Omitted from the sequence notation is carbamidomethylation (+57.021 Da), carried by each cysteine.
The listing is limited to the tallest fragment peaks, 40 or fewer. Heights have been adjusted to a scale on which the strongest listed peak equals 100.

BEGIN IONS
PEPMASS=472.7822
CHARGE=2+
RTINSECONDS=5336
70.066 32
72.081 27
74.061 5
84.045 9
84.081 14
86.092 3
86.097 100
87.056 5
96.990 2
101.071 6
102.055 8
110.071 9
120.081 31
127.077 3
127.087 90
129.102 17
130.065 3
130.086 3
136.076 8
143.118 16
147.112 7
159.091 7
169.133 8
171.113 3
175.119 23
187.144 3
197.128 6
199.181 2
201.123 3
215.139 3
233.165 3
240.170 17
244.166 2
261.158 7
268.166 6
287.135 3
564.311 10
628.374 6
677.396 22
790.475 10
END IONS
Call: GIPLIFER
P(correct): 0.90
Also possible: none
Molecular formula: C45H73N11O11 | Calculated monoisotopic mass: 943.5491 Da | Precursor mass error: +0.8 ppm | Backbone bonds with an ion: 4 of 7 | Protein's organism: Homo sapiens
Peak assignments: {"175.119": "y1", "564.311": "y4", "677.396": "y5", "171.113": "b2", "268.166": "b3", "287.135": "y2-NH3", "143.118": "a2", "240.170": "a3", "233.165": "internal-IF-CO", "261.158": "internal-IF", "70.066": "Imm-P", "84.045": "Imm-E-H2O", "86.097": "Imm-L/I", "102.055": "Imm-E", "120.081": "Imm-F"}

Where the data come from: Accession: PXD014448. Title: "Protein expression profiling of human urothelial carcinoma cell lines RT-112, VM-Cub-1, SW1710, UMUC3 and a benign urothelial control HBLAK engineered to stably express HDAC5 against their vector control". The sample was taken from Homo sapiens. Digestion protease: trypsin. The mass spectrometer used was Q Exactive, with HCD as the fragmentation method.